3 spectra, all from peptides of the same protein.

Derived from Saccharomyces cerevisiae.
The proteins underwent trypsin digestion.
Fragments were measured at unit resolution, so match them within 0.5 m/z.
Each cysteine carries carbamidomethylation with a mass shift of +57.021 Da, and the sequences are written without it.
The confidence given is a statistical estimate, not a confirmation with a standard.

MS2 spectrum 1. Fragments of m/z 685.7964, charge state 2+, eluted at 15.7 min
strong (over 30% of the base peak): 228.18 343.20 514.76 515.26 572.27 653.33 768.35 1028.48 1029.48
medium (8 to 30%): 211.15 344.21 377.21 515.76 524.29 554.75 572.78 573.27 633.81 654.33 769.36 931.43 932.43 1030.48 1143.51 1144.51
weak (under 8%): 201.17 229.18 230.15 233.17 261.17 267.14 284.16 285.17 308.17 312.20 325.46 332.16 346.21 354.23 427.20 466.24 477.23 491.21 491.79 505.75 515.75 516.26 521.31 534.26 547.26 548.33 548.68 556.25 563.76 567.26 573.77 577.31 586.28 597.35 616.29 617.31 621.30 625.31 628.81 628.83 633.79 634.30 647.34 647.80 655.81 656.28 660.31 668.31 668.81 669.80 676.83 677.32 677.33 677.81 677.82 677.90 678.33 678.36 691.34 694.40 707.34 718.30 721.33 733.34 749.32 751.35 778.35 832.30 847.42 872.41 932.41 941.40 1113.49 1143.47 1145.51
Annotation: [(377.21, "y3 +SDR"), (524.29, "y4 +F"), (653.33, "y5 +E"), (768.35, "y6 +D"), (931.43, "y7 +Y"), (1028.48, "y8 +P"), (514.76, "y8(2+)"), (1143.51, "y9 +D"), (572.27, "y9(2+)"), (228.18, "b2 +NL"), (343.20, "b3 +D"), (718.30, "b6 +PYD"), (847.42, "b7 +E"), (751.35, "y6-NH3"), (211.15, "b2-NH3"), (586.28, "b5-NH3"), (654.33, "y5+i"), (769.36, "y6+i"), (932.41, "y7+i"), (1029.48, "y8+i")]
Top hit: NLDPYDEFSDR 0.99

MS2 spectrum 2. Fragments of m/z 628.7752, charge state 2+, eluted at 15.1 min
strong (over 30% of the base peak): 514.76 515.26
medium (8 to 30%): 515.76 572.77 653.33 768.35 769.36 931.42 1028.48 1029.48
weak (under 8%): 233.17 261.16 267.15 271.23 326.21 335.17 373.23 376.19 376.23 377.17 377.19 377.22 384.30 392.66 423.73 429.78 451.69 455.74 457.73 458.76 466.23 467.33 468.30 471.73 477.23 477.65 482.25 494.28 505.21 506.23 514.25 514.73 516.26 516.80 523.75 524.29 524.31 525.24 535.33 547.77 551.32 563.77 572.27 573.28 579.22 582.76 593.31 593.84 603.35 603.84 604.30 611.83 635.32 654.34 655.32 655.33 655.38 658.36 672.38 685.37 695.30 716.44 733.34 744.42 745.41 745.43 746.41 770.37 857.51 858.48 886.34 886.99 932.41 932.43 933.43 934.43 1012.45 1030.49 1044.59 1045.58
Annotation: [(377.22, "y3 +SDR"), (524.29, "y4 +F"), (653.33, "y5 +E"), (768.35, "y6 +D"), (931.42, "y7 +Y"), (1028.48, "y8 +P"), (514.76, "y8(2+)"), (572.27, "y9(2+) +D"), (604.30, "b5"), (733.34, "b6 +E"), (635.32, "y5-H2O"), (654.34, "y5+i"), (769.36, "y6+i"), (932.41, "y7+i")]
Top hit: LDPYDEFSDR 0.99

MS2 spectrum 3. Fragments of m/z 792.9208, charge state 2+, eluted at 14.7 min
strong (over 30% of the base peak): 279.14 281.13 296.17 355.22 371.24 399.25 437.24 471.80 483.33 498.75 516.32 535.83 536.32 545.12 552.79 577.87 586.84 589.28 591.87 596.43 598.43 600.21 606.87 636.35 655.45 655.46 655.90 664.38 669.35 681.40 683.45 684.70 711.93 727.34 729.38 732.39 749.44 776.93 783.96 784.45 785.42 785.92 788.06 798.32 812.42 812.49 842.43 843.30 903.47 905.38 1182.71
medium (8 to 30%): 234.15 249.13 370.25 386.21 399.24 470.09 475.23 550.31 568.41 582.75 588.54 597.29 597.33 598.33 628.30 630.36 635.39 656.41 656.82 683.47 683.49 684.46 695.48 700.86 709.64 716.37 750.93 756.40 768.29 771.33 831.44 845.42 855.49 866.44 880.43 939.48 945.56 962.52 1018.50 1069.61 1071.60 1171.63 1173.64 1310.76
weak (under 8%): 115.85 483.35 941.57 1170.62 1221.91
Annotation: [(516.32, "y5"), (370.25, "b3 +RVN"), (483.33, "b4 +L"), (596.43, "b5 +I"), (683.45, "b6 +S"), (812.49, "b7 +E"), (941.57, "b8 +E"), (1069.61, "b9 +Q"), (1182.71, "b10 +L"), (1310.76, "b11 +Q"), (386.21, "y4-NH3"), (756.40, "y7-NH3"), (568.41, "a5"), (783.96, "precursor-H2O(2+)"), (597.29, "b5+i")]
Top hit: RVNLISEEQLQQGA 0.99

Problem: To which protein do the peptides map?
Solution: ATP-dependent bile acid permease (YBT1, P32386).